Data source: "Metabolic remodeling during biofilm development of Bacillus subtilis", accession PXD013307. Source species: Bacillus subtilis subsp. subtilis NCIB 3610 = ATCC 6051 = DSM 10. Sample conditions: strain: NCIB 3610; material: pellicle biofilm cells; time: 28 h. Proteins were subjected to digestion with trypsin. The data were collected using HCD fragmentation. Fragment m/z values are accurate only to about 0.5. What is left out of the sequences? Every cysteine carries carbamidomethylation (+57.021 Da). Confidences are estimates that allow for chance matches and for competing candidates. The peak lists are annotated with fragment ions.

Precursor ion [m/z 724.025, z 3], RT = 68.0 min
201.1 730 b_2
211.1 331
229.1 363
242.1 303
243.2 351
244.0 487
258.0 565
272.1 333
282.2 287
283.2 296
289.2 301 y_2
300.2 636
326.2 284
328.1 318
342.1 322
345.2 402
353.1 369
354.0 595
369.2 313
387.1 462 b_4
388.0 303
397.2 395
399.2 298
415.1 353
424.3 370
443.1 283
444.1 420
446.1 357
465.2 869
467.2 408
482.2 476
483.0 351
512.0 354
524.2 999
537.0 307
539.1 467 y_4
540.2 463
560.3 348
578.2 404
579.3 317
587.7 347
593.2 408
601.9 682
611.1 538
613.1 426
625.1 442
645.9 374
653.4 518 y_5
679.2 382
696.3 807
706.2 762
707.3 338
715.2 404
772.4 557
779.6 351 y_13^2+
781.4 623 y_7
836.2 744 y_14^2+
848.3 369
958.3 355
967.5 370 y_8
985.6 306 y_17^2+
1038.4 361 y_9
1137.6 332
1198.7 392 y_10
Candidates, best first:
  SLEGILDMLCAWGANHINR	99%
Modified residues: only the fixed ones
Calculated mass: 2169.0459 Da
Matched intensity: 20%
Organism: Bacillus subtilis
Measured neutral mass: 2169.053 Da